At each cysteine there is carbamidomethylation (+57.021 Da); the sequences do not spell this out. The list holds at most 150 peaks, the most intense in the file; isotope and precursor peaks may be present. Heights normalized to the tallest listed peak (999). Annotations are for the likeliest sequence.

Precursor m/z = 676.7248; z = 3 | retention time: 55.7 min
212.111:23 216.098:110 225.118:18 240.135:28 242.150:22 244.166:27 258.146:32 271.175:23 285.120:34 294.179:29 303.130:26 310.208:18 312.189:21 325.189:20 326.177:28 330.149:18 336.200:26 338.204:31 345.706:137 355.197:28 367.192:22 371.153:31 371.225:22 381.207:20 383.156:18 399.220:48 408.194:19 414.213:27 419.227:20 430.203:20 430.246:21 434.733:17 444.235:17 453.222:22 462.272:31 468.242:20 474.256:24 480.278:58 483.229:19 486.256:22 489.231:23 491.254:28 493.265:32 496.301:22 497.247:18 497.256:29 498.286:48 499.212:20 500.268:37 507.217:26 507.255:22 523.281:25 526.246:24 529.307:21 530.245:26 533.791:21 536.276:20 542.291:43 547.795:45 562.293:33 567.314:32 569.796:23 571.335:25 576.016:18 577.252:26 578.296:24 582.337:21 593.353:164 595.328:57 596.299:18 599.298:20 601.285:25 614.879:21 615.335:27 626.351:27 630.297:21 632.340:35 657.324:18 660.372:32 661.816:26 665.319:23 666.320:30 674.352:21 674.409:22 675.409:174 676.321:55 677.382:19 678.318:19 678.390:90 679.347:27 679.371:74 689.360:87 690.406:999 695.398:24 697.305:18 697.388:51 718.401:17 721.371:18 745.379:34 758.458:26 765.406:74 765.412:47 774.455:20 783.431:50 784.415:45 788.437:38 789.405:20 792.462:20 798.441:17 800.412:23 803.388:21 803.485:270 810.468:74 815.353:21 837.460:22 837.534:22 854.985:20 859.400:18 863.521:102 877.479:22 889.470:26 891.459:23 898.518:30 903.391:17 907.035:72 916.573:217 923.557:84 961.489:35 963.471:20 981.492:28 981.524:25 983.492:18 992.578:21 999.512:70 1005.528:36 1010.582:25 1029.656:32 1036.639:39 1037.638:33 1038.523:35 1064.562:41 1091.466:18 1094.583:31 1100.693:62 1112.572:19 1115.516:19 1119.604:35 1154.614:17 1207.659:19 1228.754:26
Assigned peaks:
mz,ion
216.098,b2
271.175,y2-NH3
285.120,b3-H2O
294.179,PLT-H2O internal
303.130,b3
312.189,PLT internal
345.706,y6++
383.156,b4-NH3
399.220,TSPL internal
496.301,y4
576.016,y16+++
593.353,y5
596.299,b6-H2O
614.879,y11++
626.351,PLTSVQ internal
690.406,y6
758.458,y14++
800.412,b8
803.485,y7
863.521,y16++
898.518,y17-NH3++
907.035,y17++
916.573,y8
981.492,b10-H2O
999.512,b10
1029.656,y9
1094.583,b11-H2O
1100.693,y10
1207.659,b12-H2O
1228.754,y11
Shortlist:
#1 NTSPLTSVQALILPPAHLR | 99%
Modified residues: none | Monoisotopic mass: 2027.1528 Da | Matched intensity: 43% | Bond coverage: 11 of 18 | Observed mass: 2027.153 Da | Order not fixed by the main ion series: N1-T2, P4-L5, T6-V8, A16-R19

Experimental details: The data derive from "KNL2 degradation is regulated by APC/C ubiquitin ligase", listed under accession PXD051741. The origin of the sample is Arabidopsis thaliana. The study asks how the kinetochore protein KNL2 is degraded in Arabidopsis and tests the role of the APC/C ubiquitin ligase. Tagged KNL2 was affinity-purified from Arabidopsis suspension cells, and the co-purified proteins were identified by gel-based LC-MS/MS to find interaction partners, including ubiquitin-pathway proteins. Conditions of this sample: extract: IgG bead affinity purification, in-gel tryptic digest. Digestion protease: trypsin. Acquisition was done on maXis.